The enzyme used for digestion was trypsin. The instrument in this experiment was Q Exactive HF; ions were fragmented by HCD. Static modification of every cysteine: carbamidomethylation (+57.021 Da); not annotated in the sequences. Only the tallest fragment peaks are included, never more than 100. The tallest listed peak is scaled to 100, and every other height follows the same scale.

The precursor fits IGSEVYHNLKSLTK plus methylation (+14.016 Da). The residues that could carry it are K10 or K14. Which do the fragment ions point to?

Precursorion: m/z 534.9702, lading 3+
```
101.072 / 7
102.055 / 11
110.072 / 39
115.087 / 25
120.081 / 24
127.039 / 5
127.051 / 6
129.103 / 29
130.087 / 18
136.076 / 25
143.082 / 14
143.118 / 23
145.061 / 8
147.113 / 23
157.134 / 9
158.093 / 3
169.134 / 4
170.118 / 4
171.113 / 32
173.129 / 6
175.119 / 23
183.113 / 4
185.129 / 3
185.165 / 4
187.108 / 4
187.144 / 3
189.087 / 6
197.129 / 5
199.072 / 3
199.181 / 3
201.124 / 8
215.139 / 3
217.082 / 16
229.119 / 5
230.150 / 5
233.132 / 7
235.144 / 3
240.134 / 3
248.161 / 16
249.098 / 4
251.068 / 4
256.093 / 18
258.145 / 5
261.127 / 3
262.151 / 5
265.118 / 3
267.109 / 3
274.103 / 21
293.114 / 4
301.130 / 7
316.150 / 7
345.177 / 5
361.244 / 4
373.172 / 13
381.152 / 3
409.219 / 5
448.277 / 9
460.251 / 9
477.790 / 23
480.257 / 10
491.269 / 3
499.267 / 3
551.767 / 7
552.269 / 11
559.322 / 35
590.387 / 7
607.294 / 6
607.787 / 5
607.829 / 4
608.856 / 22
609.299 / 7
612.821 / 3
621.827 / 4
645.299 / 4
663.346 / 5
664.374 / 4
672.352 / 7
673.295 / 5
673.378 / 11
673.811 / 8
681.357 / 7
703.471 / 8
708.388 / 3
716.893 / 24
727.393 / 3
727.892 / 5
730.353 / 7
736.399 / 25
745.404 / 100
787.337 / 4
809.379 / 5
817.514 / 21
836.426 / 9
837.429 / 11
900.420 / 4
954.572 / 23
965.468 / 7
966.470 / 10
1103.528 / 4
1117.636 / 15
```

What is seen for y1 at 147.113, y2 at 248.161 and y4 at 448.277 fits K10 and does not fit K14. The modification resides on K10; written in full, IGSEVYHNLK[Methyl]SLTK.

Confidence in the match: probable, 90%
What each peak is:
  102.055 imm E
  110.072 imm H
  127.051 internal GS-H2O
  129.103 y1-H2O
  130.087 y1-NH3
  136.076 imm Y
  143.118 a2
  145.061 internal GS
  147.113 y1
  171.113 b2
  173.129 internal SL-CO
  183.113 internal SL-H2O
  187.144 internal LT-CO
  189.087 internal SE-CO
  197.129 internal LT-H2O
  199.072 internal SE-H2O
  201.124 internal SL
  215.139 internal LT
  217.082 internal SE
  229.119 internal EV
  230.150 a3
  240.134 b3-H2O
  248.161 y2
  256.093 internal GSE-H2O
  258.145 b3
  274.103 internal GSE
  301.130 internal YH
  316.150 internal SEV
  361.244 y3
  373.172 internal GSEV
  448.277 y4
  477.790 y8^2+
  559.322 y9^2+
  590.387 y5
  608.856 y10^2+
  612.821 b11-H2O^2+
  621.827 b11^2+
  664.374 y11-H2O^2+
  673.378 y11^2+
  703.471 y6
  716.893 y12^2+
  736.399 y13-H2O^2+
  745.404 y13^2+
  817.514 y7
  900.420 b8
  954.572 y8
  1117.636 y9